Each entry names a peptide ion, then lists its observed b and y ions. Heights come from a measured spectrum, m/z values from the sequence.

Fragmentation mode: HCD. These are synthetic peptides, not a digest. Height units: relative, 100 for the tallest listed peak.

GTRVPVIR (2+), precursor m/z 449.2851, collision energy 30
Mz 159.076 | intensity 14 | ion b2+
Mz 175.119 | intensity 93 | ion y1+
Mz 242.666 | intensity 5 | ion y4++
Mz 256.153 | intensity 10 | ion b5++
Mz 288.203 | intensity 4 | ion y2+
Mz 305.687 | intensity 4 | ion b6++
Mz 315.178 | intensity 22 | ion b3+
Mz 370.250 | intensity 7 | ion y6++
Mz 387.271 | intensity 4 | ion y3+
Mz 414.246 | intensity 10 | ion b4+
Mz 420.774 | intensity 3 | ion y7++
Mz 484.324 | intensity 100 | ion y4+
Mz 511.299 | intensity 1 | ion b5+
Mz 583.393 | intensity 48 | ion y5+
Mz 610.367 | intensity 66 | ion b6+
Mz 723.451 | intensity 50 | ion b7+

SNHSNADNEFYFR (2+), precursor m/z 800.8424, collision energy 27
Mz 339.141 | intensity 32 | ion b3+
Mz 426.173 | intensity 14 | ion b4+
Mz 485.251 | intensity 12 | ion y3+
Mz 611.253 | intensity 9 | ion b6+
Mz 700.305 | intensity 100 | ion y11++
Mz 757.326 | intensity 8 | ion y12++
Mz 875.405 | intensity 24 | ion y6+
Mz 990.432 | intensity 19 | ion y7+
Mz 1061.469 | intensity 25 | ion y8+
Mz 1175.512 | intensity 42 | ion y9+
Mz 1262.544 | intensity 80 | ion y10+
Mz 1399.603 | intensity 9 | ion y11+

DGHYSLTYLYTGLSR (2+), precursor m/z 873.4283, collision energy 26
Mz 175.119 | intensity 5 | ion y1+
Mz 262.151 | intensity 4 | ion y2+
Mz 310.115 | intensity 85 | ion b3+
Mz 432.257 | intensity 9 | ion y4+
Mz 473.178 | intensity 48 | ion b4+
Mz 533.304 | intensity 15 | ion y5+
Mz 560.210 | intensity 22 | ion b5+
Mz 673.294 | intensity 19 | ion b6+
Mz 696.367 | intensity 29 | ion y6+
Mz 774.342 | intensity 15 | ion b7+
Mz 787.404 | intensity 61 | ion y13++
Mz 809.452 | intensity 26 | ion y7+
Mz 815.915 | intensity 13 | ion y14++
Mz 937.405 | intensity 9 | ion b8+
Mz 972.515 | intensity 38 | ion y8+
Mz 1050.489 | intensity 14 | ion b9+
Mz 1073.563 | intensity 65 | ion y9+
Mz 1186.647 | intensity 32 | ion y10+
Mz 1213.552 | intensity 5 | ion b10+
Mz 1273.679 | intensity 100 | ion y11+
Mz 1314.600 | intensity 3 | ion b11+
Mz 1371.622 | intensity 1 | ion b12+
Mz 1436.742 | intensity 62 | ion y12+
Mz 1484.706 | intensity 3 | ion b13+

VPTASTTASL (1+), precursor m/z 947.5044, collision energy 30
Mz 197.128 | intensity 50 | ion b2+
Mz 298.176 | intensity 47 | ion b3+
Mz 369.213 | intensity 100 | ion b4+
Mz 456.245 | intensity 82 | ion b5+
Mz 557.293 | intensity 48 | ion b6+
Mz 658.341 | intensity 55 | ion b7+
Mz 729.378 | intensity 63 | ion b8+
Mz 816.410 | intensity 27 | ion b9+
Mz 848.436 | intensity 69 | ion y9+

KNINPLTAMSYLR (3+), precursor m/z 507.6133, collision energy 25
Mz 175.119 | intensity 8 | ion y1+
Mz 235.640 | intensity 2 | ion b4++
Mz 269.653 | intensity 2 | ion y4++
Mz 284.166 | intensity 13 | ion b5++
Mz 288.203 | intensity 6 | ion y2+
Mz 335.173 | intensity 7 | ion y5++
Mz 340.708 | intensity 13 | ion b6++
Mz 356.229 | intensity 2 | ion b3+
Mz 370.692 | intensity 5 | ion y6++
Mz 391.232 | intensity 32 | ion b7++
Mz 421.215 | intensity 9 | ion y7++
Mz 426.751 | intensity 4 | ion b8++
Mz 451.266 | intensity 17 | ion y3+
Mz 470.272 | intensity 77 | ion b4+
Mz 492.271 | intensity 6 | ion b9++
Mz 526.284 | intensity 3 | ion y9++
Mz 535.787 | intensity 4 | ion b10++
Mz 538.298 | intensity 66 | ion y4+
Mz 567.325 | intensity 42 | ion b5+
Mz 669.339 | intensity 50 | ion y5+
Mz 680.409 | intensity 21 | ion b6+
Mz 740.376 | intensity 37 | ion y6+
Mz 781.457 | intensity 11 | ion b7+
Mz 841.424 | intensity 100 | ion y7+
Mz 852.494 | intensity 21 | ion b8+

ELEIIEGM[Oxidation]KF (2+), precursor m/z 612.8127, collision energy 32
Mz 166.086 | intensity 23 | ion y1+
Mz 243.134 | intensity 74 | ion b2+
Mz 294.181 | intensity 37 | ion y2+
Mz 370.686 | intensity 5 | ion y6++
Mz 372.177 | intensity 58 | ion b3+
Mz 441.217 | intensity 11 | ion y3+
Mz 485.261 | intensity 14 | ion b4+
Mz 498.238 | intensity 56 | ion y4+
Mz 548.291 | intensity 2 | ion y9++
Mz 627.281 | intensity 75 | ion y5+
Mz 740.365 | intensity 100 | ion y6+
Mz 853.449 | intensity 41 | ion y7+
Mz 982.491 | intensity 42 | ion y8+
Mz 1095.575 | intensity 3 | ion y9+

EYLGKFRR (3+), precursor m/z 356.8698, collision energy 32
Mz 175.119 | intensity 21 | ion y1+
Mz 239.648 | intensity 4 | ion y3++
Mz 303.695 | intensity 8 | ion y4++
Mz 331.220 | intensity 1 | ion y2+
Mz 332.206 | intensity 100 | ion y5++
Mz 388.748 | intensity 74 | ion y6++
Mz 470.280 | intensity 10 | ion y7++
Mz 478.288 | intensity 5 | ion y3+
Mz 663.405 | intensity 4 | ion y5+

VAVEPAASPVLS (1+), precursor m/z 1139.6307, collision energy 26
Mz 171.113 | intensity 2 | ion b2+
Mz 219.134 | intensity 2 | ion y2+
Mz 270.181 | intensity 4 | ion b3+
Mz 399.224 | intensity 14 | ion b4+
Mz 415.255 | intensity 41 | ion y4+
Mz 496.277 | intensity 4 | ion b5+
Mz 502.287 | intensity 26 | ion y5+
Mz 567.314 | intensity 14 | ion b6+
Mz 573.324 | intensity 4 | ion y6+
Mz 638.351 | intensity 42 | ion b7+
Mz 725.383 | intensity 96 | ion b8+
Mz 741.414 | intensity 100 | ion y8+
Mz 822.436 | intensity 5 | ion b9+
Mz 870.457 | intensity 11 | ion y9+
Mz 921.504 | intensity 20 | ion b10+
Mz 969.525 | intensity 3 | ion y10+
Mz 1034.588 | intensity 22 | ion b11+

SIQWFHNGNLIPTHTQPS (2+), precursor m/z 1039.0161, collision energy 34
Mz 106.050 | intensity 12 | ion y1+
Mz 201.123 | intensity 30 | ion b2+
Mz 203.103 | intensity 56 | ion y2+
Mz 329.182 | intensity 100 | ion b3+
Mz 331.161 | intensity 11 | ion y3+
Mz 515.261 | intensity 45 | ion b4+
Mz 569.268 | intensity 23 | ion y5+
Mz 599.294 | intensity 6 | ion b10++
Mz 662.330 | intensity 17 | ion b5+
Mz 767.368 | intensity 71 | ion y7+
Mz 799.389 | intensity 30 | ion b6+
Mz 873.939 | intensity 8 | ion b15++
Mz 913.432 | intensity 20 | ion b7+
Mz 970.453 | intensity 10 | ion b8+
Mz 1084.496 | intensity 36 | ion b9+
Mz 1164.601 | intensity 8 | ion y11+
Mz 1197.580 | intensity 65 | ion b10+
Mz 1278.644 | intensity 8 | ion y12+
Mz 1310.664 | intensity 75 | ion b11+
Mz 1415.703 | intensity 7 | ion y13+
Mz 1508.765 | intensity 11 | ion b13+
Mz 1562.771 | intensity 7 | ion y14+

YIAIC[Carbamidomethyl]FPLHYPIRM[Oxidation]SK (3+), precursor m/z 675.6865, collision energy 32
Mz 147.113 | intensity 16 | ion y1+
Mz 277.155 | intensity 65 | ion b2+
Mz 348.192 | intensity 38 | ion b3+
Mz 374.213 | intensity 12 | ion y6++
Mz 381.180 | intensity 3 | ion y3+
Mz 524.274 | intensity 9 | ion y8++
Mz 537.281 | intensity 3 | ion y4+
Mz 629.342 | intensity 36 | ion y10++
Mz 650.365 | intensity 1 | ion y5+
Mz 702.876 | intensity 22 | ion y11++
Mz 747.418 | intensity 36 | ion y6+
Mz 768.375 | intensity 4 | ion b6+
Mz 782.892 | intensity 46 | ion y12++
Mz 839.434 | intensity 35 | ion y13++
Mz 865.428 | intensity 4 | ion b7+
Mz 874.952 | intensity 100 | ion y14++
Mz 896.457 | intensity 3 | ion b14++
Mz 910.482 | intensity 22 | ion y7+
Mz 939.973 | intensity 1 | ion b15++
Mz 978.512 | intensity 6 | ion b8+
Mz 1047.540 | intensity 12 | ion y8+
Mz 1160.625 | intensity 4 | ion y9+
Mz 1257.677 | intensity 19 | ion y10+
Mz 1404.746 | intensity 3 | ion y11+

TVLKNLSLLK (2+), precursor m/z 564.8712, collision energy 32
Mz 147.113 | intensity 100 | ion y1+
Mz 201.123 | intensity 84 | ion b2+
Mz 260.197 | intensity 68 | ion y2+
Mz 314.207 | intensity 11 | ion b3+
Mz 373.281 | intensity 5 | ion y3+
Mz 408.271 | intensity 21 | ion y7++
Mz 460.313 | intensity 16 | ion y4+
Mz 464.813 | intensity 63 | ion y8++
Mz 514.347 | intensity 11 | ion y9++
Mz 556.345 | intensity 16 | ion b5+
Mz 669.429 | intensity 32 | ion b6+
Mz 687.440 | intensity 68 | ion y6+
Mz 756.461 | intensity 16 | ion b7+
Mz 815.535 | intensity 74 | ion y7+
Mz 869.545 | intensity 16 | ion b8+
Mz 928.619 | intensity 89 | ion y8+

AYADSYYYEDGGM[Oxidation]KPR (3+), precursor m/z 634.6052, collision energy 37
Mz 175.119 | intensity 10 | ion y1+
Mz 235.108 | intensity 100 | ion b2+
Mz 272.172 | intensity 42 | ion y2+
Mz 306.145 | intensity 10 | ion b3+
Mz 331.176 | intensity 6 | ion y6++
Mz 388.690 | intensity 6 | ion y7++
Mz 400.267 | intensity 16 | ion y3+
Mz 453.211 | intensity 6 | ion y8++
Mz 534.743 | intensity 19 | ion y9++
Mz 604.324 | intensity 6 | ion y5+
Mz 616.274 | intensity 19 | ion y10++
Mz 661.345 | intensity 45 | ion y6+
Mz 697.806 | intensity 6 | ion y11++
Mz 741.322 | intensity 6 | ion y12++
Mz 776.372 | intensity 42 | ion y7+
Mz 834.354 | intensity 6 | ion y14++
Mz 905.415 | intensity 48 | ion y8+
Mz 1068.478 | intensity 52 | ion y9+
Mz 1231.541 | intensity 19 | ion y10+

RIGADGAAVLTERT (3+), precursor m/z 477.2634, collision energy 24
Mz 120.066 | intensity 2 | ion y1+
Mz 253.632 | intensity 3 | ion y4++
Mz 276.167 | intensity 4 | ion y2+
Mz 285.653 | intensity 3 | ion b6++
Mz 310.174 | intensity 18 | ion y5++
Mz 321.172 | intensity 13 | ion b7++
Mz 356.690 | intensity 30 | ion b8++
Mz 359.708 | intensity 6 | ion y6++
Mz 395.227 | intensity 2 | ion y7++
Mz 405.209 | intensity 20 | ion y3+
Mz 406.225 | intensity 22 | ion b9++
Mz 462.767 | intensity 5 | ion b10++
Mz 506.257 | intensity 100 | ion y4+
Mz 513.278 | intensity 7 | ion b5+
Mz 570.299 | intensity 15 | ion b6+
Mz 619.341 | intensity 93 | ion y5+
Mz 641.337 | intensity 41 | ion b7+
Mz 655.862 | intensity 4 | ion b13++
Mz 712.374 | intensity 88 | ion b8+
Mz 718.409 | intensity 19 | ion y6+
Mz 789.446 | intensity 6 | ion y7+
Mz 811.442 | intensity 36 | ion b9+
Mz 924.526 | intensity 2 | ion b10+